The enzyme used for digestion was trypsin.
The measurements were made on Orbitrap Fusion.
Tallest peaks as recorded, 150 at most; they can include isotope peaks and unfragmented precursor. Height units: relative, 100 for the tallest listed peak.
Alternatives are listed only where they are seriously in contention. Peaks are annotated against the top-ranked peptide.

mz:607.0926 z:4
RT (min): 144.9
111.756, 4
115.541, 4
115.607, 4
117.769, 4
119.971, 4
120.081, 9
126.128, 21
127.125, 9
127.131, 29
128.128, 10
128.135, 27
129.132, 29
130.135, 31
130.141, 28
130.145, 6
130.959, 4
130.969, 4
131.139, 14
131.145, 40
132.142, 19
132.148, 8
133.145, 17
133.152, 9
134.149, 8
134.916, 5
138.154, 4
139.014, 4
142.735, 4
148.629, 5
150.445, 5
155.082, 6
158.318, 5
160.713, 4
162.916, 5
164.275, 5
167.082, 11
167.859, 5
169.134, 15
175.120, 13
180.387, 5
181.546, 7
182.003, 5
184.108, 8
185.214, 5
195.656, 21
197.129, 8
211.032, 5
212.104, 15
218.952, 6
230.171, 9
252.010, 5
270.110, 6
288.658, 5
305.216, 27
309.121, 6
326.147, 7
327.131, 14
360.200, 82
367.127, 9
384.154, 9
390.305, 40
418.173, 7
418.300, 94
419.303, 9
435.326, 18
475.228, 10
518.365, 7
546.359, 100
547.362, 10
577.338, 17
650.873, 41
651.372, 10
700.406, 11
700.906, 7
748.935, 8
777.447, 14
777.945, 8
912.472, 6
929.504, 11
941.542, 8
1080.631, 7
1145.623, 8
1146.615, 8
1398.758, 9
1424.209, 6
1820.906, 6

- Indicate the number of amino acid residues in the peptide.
  16 residues.

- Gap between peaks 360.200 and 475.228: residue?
  It works out to 115.028, which fits aspartate (D) (residue mass 115.027).

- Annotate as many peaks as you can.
  120.081 = immonium F | 126.128 = reporter | 127.125 = reporter | 127.131 = reporter | 128.128 = reporter | 128.135 = reporter | 129.132 = reporter | 130.135 = reporter | 130.141 = reporter | 130.145 = reporter | 131.139 = reporter | 131.145 = reporter | 132.142 = reporter | 132.148 = reporter | 133.145 = reporter | 133.152 = reporter | 134.149 = reporter | 155.082 = internal-GP | 169.134 = internal-PV-CO | 175.120 = y(1) | 184.108 = internal-PN-CO | 197.129 = internal-PV | 212.104 = internal-PN | 270.110 = internal-DGP | 305.216 = cleaved tag | 327.131 = internal-PND | 360.200 = y(3) | 384.154 = internal-PNDG | 390.305 = a(1) | 418.300 = b(1) | 419.303 = b(1) M+1 | 475.228 = y(4) | 518.365 = a(2) | 546.359 = b(2) | 547.362 = b(2) M+1 | 577.338 = y(7)^2+ | 650.873 = y(8)^2+ | 651.372 = y(8)^2+ M+1 | 700.406 = y(9)^2+ | 700.906 = y(9)^2+ M+1 | 748.935 = y(10)^2+ | 777.447 = y(11)^2+ | 777.945 = y(11)^2+ M+1 | 912.472 = b(6)-NH3 | 929.504 = b(6)

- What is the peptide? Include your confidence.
  (+304.21)-IQPNDGPVFFK(+304.21)VDGQR
Reliability: 99%

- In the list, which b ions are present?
  b1, b2 and b6.

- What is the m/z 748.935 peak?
  The ion y(10)^2+ accounts for m/z 748.935: the last 10 residues (PVFFKVDGQR), charge 2+.

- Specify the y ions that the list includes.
  y1, y3, y4, y7, y8, y9, y10 and y11.

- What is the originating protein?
  CB1 cannabinoid receptor-interacting protein 1 (Cnrip1, Q5M8N0), residues 16 to 31.